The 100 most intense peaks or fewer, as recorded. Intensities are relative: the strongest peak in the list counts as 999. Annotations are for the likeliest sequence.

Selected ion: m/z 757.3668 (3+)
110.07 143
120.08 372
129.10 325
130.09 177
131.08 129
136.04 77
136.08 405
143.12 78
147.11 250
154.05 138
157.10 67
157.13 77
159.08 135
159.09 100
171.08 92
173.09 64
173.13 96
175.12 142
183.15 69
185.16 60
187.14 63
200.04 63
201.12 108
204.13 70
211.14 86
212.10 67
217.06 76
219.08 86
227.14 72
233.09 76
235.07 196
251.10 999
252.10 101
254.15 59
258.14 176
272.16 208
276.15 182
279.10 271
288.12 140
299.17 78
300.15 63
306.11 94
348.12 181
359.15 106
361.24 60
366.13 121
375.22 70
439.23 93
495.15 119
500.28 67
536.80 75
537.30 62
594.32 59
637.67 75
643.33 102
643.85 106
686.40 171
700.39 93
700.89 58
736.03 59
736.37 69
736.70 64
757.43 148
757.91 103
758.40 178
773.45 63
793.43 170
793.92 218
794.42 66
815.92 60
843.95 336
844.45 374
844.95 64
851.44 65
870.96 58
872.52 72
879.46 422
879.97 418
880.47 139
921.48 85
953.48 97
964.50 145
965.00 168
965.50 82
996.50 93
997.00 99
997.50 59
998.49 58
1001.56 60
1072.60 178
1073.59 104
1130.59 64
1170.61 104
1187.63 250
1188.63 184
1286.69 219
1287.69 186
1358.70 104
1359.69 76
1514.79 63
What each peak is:
| m/z | ion |
|---|---|
| 251.10 | a2 |
| 879.46 | y16^2 |
| 879.97 | y16^2 13C |
| 136.08 | Y immonium |
| 844.45 | y15^2 13C |
| 843.95 | y15^2 |
| 129.10 | y1-H2O |
| 279.10 | b2 |
| 1187.63 | y10 |
| 147.11 | y1 |
| 1286.69 | y11 |
| 793.92 | y14^2 13C |
| 235.07 | int. SM[Oxidation] |
| 1287.69 | y11 13C |
| 1188.63 | y10 13C |
| 276.15 | y2 |
| 348.12 | b3-H2O |
| 1072.60 | y9 |
| 130.09 | y1-NH3 |
| 258.14 | y2-H2O |
| 793.43 | y14^2 |
| 965.00 | y18-CH4SO^2 13C |
| 964.50 | y18-CH4SO^2 |
| 288.12 | int. TAD |
| 880.47 | y16^2 13C2 |
| 366.13 | b3 |
| 495.15 | b4-H2O |
| 359.15 | int. ATAD |
| 643.85 | y11^2 |
| 1073.59 | y9 13C |
| 252.10 | a2 13C |
| 997.00 | y18^2 13C |
| 306.11 | int. SM[Oxidation]A |
| 996.50 | y18^2 |
| 700.39 | y12^2 |
| 219.08 | int. M[Oxidation]A |
| 965.50 | y18-CH4SO^2 13C2 |
| 217.06 | int. SM[Oxidation]-H2O |
| 536.80 | y9^2 |
| 872.52 | y7 |
| 375.22 | y3 |
| 736.37 | p-CH4SO^3 13C |
| 794.42 | y14^2 13C2 |
| 844.95 | y15^2 13C2 |
| 173.09 | int. AT |
| 736.70 | p-CH4SO^3 13C2 |
| 300.15 | int. ADI |
| 773.45 | y6 |
| 1514.79 | y13 |
| 537.30 | y9^2 13C |
| 1001.56 | y8 |
| 594.32 | y10^2 |
| 736.03 | p-CH4SO^3 |
| 997.50 | y18^2 13C2 |
| 700.89 | y12^2 13C |
Top hit: DYSM[Oxidation]ATADIVDAEVRELVEK, probability 0.99
Mods: oxidation on M4; Elemental formula: C96H156N24O37S; Calculated mass: 2269.0784 Da; Precursor error: +0.1 ppm

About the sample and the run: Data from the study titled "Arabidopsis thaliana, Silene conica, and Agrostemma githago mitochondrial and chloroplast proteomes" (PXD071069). Percoll-gradient chloroplasts from rosette leaves; lysis with PreOmics iST buffer, S-trap trypsin digestion; nanoLC (EASY-nLC 1200, Aurora 25 cm C18, 160 min gradient) on Q Exactive HF, positive ESI, data-dependent top-12 MS/MS; label-free quantification. Recorded for this sample: organism: Arabidopsis thaliana; strain: Col-0; material: purified chloroplasts from rosette leaves; time: about 9 weeks after sowing; medium: potting mix, short day (10 h light); extract: PreOmics iST lysis, S-trap tryptic digest. The sample was digested using trypsin. Recorded with HCD fragmentation (instrument: Q Exactive HF).